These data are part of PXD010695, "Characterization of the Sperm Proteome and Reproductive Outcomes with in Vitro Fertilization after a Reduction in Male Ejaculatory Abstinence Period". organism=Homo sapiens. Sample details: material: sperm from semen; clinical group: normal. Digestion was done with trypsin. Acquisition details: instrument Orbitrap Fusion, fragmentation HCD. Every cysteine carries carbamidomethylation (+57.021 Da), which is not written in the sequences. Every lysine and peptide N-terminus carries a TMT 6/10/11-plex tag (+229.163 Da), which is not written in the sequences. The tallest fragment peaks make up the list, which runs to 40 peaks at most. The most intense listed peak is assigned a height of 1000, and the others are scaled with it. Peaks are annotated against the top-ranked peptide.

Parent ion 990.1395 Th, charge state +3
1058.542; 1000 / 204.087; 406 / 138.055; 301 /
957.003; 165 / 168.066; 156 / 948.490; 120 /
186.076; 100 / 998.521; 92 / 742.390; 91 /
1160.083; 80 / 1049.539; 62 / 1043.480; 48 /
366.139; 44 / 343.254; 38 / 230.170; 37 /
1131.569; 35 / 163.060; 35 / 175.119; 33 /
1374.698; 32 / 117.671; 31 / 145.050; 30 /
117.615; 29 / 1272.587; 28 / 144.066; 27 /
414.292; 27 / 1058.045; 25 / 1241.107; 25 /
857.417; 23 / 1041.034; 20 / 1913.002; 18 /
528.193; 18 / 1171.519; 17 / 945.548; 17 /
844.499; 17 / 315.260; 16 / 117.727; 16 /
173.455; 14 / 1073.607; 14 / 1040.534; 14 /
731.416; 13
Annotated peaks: y_1 +R at 175.119 | y_5 at 742.390 | y_6 +D at 857.417 | y_8 +GE at 1043.480 | y_10 +TQ at 1272.587 | b_1 +L at 343.254 | b_2 +A at 414.292 | a_1 at 315.260 | HexNAc fragment at 138.055 | HexNAc fragment at 144.066 | HexNAc-2H2O at 168.066 | HexNAc-H2O at 186.076 | HexNAc at 204.087 | HexHexNAc at 366.139 | Hex2HexNAc at 528.193 | Y0 2+ at 957.003 | Y1 2+ at 1058.542 | Y2 2+ at 1160.083 | Y3 2+ at 1241.107 | Y0 at 1913.002 | whole tag at 230.170
Possible sequences:
  LANLTQGEDQYYLR with an N-glycan of about 1054 Da, composition not settled, taking the precursor as the M+1 isotope peak [0.90]